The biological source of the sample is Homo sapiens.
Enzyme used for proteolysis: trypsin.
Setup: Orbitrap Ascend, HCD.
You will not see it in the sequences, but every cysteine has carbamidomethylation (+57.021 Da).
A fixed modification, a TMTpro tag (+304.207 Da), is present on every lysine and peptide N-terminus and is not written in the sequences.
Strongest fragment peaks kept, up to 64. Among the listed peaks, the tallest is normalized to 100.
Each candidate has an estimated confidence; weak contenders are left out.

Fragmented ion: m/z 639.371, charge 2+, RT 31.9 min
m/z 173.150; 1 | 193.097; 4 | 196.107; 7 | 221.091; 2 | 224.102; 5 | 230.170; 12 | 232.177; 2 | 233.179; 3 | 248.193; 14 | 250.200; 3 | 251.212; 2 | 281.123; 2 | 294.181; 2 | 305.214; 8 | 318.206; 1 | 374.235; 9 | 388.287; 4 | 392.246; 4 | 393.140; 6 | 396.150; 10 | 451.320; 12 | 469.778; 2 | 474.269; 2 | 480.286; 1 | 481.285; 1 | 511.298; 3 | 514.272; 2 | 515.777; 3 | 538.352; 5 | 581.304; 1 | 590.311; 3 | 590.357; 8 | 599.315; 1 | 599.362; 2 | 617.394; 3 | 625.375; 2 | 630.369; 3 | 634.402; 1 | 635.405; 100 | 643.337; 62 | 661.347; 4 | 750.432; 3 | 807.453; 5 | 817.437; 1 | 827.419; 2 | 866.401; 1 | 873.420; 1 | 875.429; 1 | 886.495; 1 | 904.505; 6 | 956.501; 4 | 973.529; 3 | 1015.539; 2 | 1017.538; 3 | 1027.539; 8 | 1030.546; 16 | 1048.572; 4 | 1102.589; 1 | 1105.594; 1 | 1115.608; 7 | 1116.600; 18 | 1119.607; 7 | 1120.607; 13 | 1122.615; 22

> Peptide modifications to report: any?
Yes, modified as follows: dehydration on S1.

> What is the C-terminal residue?
Lysine (K).

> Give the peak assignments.
635.405 y3 | 643.337 b4 | 451.320 y1 | 374.235 b1 | 305.214 intact tag | 904.505 y6 | 538.352 y2 | 807.453 y5 | 617.394 y3-H2O | 630.369 prec-H2O²⁺ | 750.432 y4 | 827.419 b6 | 886.495 y6-H2O

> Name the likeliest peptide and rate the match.
S[Dehydrated]PGDPSK
Confidence: 90%

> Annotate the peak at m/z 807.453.
m/z 807.453 corresponds to y5, i.e. the last 5 residues (GDPSK), charge 1+.

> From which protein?
Tubulin polymerization-promoting protein (TPPP, O94811), residues 18 to 24.